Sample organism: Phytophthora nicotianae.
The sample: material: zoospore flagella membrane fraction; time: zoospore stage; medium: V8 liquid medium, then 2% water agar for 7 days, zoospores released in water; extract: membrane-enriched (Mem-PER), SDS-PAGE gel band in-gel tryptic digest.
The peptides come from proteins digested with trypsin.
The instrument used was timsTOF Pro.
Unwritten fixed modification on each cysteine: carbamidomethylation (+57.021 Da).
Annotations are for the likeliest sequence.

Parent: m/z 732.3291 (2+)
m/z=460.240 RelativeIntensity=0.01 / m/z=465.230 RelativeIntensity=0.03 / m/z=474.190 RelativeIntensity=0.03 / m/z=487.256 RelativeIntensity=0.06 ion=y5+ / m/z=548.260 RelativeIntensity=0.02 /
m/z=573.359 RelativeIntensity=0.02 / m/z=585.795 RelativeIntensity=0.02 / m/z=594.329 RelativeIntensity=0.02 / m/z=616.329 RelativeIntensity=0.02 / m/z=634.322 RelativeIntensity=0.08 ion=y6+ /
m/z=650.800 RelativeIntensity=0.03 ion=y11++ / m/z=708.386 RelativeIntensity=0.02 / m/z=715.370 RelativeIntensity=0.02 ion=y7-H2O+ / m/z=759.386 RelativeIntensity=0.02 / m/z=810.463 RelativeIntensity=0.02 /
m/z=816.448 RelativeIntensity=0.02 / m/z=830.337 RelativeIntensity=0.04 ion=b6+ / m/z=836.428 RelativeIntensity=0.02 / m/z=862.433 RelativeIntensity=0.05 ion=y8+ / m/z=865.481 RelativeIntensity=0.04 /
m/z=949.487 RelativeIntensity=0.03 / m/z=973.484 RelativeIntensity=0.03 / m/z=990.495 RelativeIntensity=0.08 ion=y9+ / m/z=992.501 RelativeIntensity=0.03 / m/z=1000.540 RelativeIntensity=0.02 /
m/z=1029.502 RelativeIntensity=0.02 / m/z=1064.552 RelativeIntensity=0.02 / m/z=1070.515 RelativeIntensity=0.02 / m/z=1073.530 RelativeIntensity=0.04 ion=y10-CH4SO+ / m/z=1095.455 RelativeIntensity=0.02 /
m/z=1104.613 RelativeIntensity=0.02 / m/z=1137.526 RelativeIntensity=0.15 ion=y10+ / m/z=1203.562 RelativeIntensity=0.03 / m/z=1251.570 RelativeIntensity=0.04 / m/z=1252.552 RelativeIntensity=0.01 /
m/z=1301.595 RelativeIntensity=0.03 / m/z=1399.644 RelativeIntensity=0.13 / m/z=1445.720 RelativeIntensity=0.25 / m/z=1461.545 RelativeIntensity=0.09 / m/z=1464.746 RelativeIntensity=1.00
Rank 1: YYM(ox)QEVFGPDAK
Posterior probability: 99%
Molecular formula: C67H94N14O21S
Calculated monoisotopic mass: 1462.6439 Da
Precursor mass error: -0.2 ppm
Explained intensity: 21%
Cleavages seen: 6 of 11
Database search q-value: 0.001
Neutral mass: 1462.644 Da
Order taken from the database: E5-V6, G8-K12